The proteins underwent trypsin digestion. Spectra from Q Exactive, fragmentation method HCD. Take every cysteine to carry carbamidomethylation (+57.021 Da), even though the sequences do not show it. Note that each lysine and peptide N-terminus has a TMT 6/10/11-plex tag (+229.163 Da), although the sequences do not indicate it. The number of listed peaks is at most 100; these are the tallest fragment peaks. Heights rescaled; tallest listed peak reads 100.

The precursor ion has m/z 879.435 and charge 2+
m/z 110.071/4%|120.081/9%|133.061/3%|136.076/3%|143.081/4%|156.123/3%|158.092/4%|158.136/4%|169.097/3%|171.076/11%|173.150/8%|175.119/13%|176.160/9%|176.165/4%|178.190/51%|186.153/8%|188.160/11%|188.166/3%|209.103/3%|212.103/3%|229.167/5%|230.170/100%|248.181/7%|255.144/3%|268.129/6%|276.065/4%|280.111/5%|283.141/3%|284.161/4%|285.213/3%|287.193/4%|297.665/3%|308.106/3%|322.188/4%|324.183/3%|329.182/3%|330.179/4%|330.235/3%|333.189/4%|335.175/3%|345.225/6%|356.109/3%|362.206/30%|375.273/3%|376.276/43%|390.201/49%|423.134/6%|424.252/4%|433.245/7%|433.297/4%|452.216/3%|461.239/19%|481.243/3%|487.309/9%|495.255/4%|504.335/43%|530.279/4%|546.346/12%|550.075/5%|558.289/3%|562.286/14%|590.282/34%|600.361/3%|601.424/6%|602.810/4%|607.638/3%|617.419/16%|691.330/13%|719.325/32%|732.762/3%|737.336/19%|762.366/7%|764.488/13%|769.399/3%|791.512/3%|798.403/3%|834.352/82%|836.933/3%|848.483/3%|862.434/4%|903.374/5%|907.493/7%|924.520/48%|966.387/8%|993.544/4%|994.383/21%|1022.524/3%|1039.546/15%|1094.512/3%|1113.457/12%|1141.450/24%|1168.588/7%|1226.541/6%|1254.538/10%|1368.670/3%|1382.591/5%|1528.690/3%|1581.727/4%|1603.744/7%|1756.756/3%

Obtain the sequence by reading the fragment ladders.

The precursor m/z of 879.435 at charge 2+ translates to a neutral mass of 1756.855 Da.

Here is the y series, read from the C-terminus and starting from water plus a proton (19.018):
y1 376.276: +357.258 = K(+229.16)
y2 504.335: +128.059 = Q
y3 617.419: +113.084 = L/I
y4 764.488: +147.069 = F
y5 924.520: +160.032 = C(+57.02)
y6 1039.546: +115.026 = a gap consistent with D
y7 1168.588: +129.042 = E
y9 1368.670: +200.082 = maybe A + E; order not shown
Remaining mass between the last y ion and MH+: 389.19 = C(+57.02) with the terminal +229.16

b ladder, starting at 1.007 for a proton, read from the N-terminus:
b1 390.201: +389.194 = C(+57.02) with the terminal +229.16
b2 461.239: +71.038 = A
b3 590.282: +129.043 = E
b4 719.325: +129.043 = E
b5 834.352: +115.027 = a gap consistent with D
b6 994.383: +160.031 = C(+57.02)
b7 1141.450: +147.067 = F
b8 1254.538: +113.088 = L/I
b9 1382.591: +128.053 = Q
The gap from the last b ion to the whole peptide (MH+, less water) is 357.26, which corresponds to K(+229.16)

The steps fix CAEE[gap 115.027]CFLQK, where a mass stands for residues that they leave open. L = Leu or Ile.

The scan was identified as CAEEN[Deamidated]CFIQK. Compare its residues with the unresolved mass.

115.027 Da is N[Deamidated], whose residues add up to 115.027.
Total: 1756.853 Da calculated, 1756.855 Da from the precursor.

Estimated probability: 99%
Interpreted peaks: Imm-F at 120.081, whole tag at 230.170, int. N[Deamidated]C at 276.065, int. CF-CO at 280.111, int. CF at 308.106, a1 at 362.206, y1 at 376.276, b1 at 390.201, int. N[Deamidated]CF at 423.134, a2 at 433.245, b2 at 461.239, y2-NH3 at 487.309, y2 at 504.335, a3 at 562.286, b3 at 590.282, y3 at 617.419, a4 at 691.330, b4 at 719.325, y4 at 764.488, b5 at 834.352, y5-NH3 at 907.493, y5 at 924.520, a6 at 966.387, b6 at 994.383, y6-NH3 at 1022.524, y6 at 1039.546, a7 at 1113.457, b7 at 1141.450, y7 at 1168.588, a8 at 1226.541, b8 at 1254.538, y9 at 1368.670, b9 at 1382.591